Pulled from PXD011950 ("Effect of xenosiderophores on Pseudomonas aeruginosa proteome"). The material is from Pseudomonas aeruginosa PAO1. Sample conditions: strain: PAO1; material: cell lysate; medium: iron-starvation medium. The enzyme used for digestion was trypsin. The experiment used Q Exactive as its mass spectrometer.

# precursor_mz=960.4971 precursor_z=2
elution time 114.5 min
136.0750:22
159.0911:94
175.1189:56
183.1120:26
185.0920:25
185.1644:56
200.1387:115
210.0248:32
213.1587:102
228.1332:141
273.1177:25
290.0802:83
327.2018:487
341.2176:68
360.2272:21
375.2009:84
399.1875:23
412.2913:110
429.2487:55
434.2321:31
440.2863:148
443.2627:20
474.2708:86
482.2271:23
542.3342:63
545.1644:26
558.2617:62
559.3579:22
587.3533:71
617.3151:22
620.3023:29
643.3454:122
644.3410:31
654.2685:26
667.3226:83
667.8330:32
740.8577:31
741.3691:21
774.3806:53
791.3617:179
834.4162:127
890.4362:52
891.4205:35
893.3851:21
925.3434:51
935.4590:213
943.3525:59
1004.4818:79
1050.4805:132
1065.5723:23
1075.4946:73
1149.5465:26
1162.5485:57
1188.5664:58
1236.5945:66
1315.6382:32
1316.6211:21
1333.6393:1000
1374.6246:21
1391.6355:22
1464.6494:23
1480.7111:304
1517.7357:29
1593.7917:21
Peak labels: 175.12 -> y_1+ +R | 834.42 -> y_8+ | 935.46 -> y_9+ +T | 1050.48 -> y_10+ +D | 1149.55 -> y_11+ +V | 1236.59 -> y_12+ +S | 1333.64 -> y_13+ +P | 667.32 -> y_13++ | 1480.71 -> y_14+ +F | 740.86 -> y_14++ | 1593.79 -> y_15+ +I | 213.16 -> b_2+ +VL | 327.20 -> b_3+ +N | 440.29 -> b_4+ +I | 587.35 -> b_5+ +F | 1315.64 -> y_13-H2O+ | 1316.62 -> y_13-NH3+ | 185.16 -> a_2+ | 412.29 -> a_4+ | 559.36 -> a_5+ | 185.09 -> PS internal | 200.14 -> LN-CO internal | 228.13 -> LN internal | 341.22 -> LNI internal | 375.20 -> NIF internal | 399.19 -> PSVD internal
Peptide call: VLNIFPSVDTPTCATSVR
P(correct): 0.99
Modifications: none; Formula: C84H138N22O27S; Backbone bonds with an ion: 10 of 17; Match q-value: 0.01; From protein: Thiol peroxidase (tpx, P57668); Order not shown by the fragments: V1-L2, P11-V17